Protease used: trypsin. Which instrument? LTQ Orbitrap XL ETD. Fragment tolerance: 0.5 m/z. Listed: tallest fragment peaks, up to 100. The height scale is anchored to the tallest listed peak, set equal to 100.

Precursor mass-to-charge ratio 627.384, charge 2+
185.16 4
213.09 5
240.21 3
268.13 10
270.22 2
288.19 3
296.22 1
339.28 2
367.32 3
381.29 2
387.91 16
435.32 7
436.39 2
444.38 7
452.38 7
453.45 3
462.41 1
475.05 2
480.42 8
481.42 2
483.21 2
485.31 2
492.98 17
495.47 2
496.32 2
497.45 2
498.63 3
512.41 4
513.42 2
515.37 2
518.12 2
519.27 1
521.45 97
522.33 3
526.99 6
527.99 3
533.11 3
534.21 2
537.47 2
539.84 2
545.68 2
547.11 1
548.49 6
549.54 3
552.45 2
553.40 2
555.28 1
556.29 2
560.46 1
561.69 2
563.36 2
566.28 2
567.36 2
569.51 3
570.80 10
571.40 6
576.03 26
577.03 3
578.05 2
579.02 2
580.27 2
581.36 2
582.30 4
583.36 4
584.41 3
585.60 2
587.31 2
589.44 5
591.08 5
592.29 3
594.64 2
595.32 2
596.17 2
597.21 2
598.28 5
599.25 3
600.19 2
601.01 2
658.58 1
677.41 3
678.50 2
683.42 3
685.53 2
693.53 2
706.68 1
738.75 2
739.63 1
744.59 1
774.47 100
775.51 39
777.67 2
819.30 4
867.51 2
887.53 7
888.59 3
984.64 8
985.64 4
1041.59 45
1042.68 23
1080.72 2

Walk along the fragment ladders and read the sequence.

Converting the precursor at m/z 627.384 (2+) to neutral mass gives 1252.753 Da.

y series, reading in from the C-terminus, initial value water plus a proton (19.018):
y2 288.19: +269.17 = perhaps L/I + R (order unknown)
y3 435.32: +147.13 = F
y4 548.49: +113.17 = L/I
y5 677.41: +128.92 = E
y6 774.47: +97.06 = P
y7 887.53: +113.06 = L/I
y8 984.64: +97.11 = P
y9 1041.59: +56.95 = G
Taking the last y ion from MH+ leaves 212.17 = perhaps D + P, or L/I + V (order unknown)

b ladder from the N-terminus, baseline proton = 1.007:
b2 213.09: +212.08 = perhaps D + P, or L/I + V (order unknown)
b4 367.32: +154.23 = perhaps G + P (order unknown)
b5 480.42: +113.10 = L/I

Together the steps give {212.08}GPLPELF{269.17}, with each open stretch written as its mass. I and L are not distinguished.

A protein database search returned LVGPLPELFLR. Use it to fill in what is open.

LV accounts for the 212.08 gap (calc. 212.152).
LR accounts for the 269.17 gap (calc. 269.185).
The whole peptide comes to 1252.754 Da, against 1252.753 measured.

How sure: almost certain, 99%
Fragment matches: 288.19 y(2), 435.32 y(3), 548.49 y(4), 677.41 y(5), 774.47 y(6), 387.91 y(6)(2+), 887.53 y(7), 984.64 y(8), 492.98 y(8)(2+), 1041.59 y(9), 521.45 y(9)(2+), 570.80 y(10)(2+), 213.09 b(2), 367.32 b(4), 480.42 b(5), 185.16 a(2), 452.38 a(5), 436.39 y(3) iso1, 481.42 b(5) iso1, 549.54 y(4) iso1, 775.51 y(6) iso1, 888.59 y(7) iso1, 985.64 y(8) iso1, 1042.68 y(9) iso1